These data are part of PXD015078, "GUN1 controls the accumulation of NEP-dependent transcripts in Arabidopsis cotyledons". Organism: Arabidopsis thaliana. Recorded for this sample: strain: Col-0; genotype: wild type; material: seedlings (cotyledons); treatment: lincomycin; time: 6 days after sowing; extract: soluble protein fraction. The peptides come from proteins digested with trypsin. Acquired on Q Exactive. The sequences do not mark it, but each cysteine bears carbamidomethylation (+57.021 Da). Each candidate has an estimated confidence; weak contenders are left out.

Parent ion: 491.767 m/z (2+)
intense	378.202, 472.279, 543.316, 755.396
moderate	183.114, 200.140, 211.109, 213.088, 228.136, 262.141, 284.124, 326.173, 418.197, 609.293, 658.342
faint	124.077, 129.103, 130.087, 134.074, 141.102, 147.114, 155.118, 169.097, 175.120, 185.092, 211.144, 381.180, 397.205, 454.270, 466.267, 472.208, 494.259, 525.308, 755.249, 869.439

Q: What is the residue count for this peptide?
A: Peptide length = 9 residues.

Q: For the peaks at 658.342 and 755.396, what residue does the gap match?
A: Subtraction gives 97.054, which matches the residue mass of proline (P) (97.053).

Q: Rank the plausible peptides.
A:
1. INPDAPLDK	99%

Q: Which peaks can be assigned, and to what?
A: 147.114 = y(1); 262.141 = y(2); 472.279 = y(4); 543.316 = y(5); 658.342 = y(6); 755.396 = y(7); 378.202 = y(7)++; 869.439 = y(8); 228.136 = b(2); 129.103 = y(1)-H2O; 130.087 = y(1)-NH3; 454.270 = y(4)-H2O; 525.308 = y(5)-H2O; 211.109 = b(2)-NH3; 200.140 = a(2); 141.102 = AP-CO internal; 169.097 = AP internal; 185.092 = PD-CO internal; 211.144 = PL internal; 213.088 = PD internal; 284.124 = PDA internal; 326.173 = PLD internal; 381.180 = PDAP internal; 609.293 = PDAPLD internal

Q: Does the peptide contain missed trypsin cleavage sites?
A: No.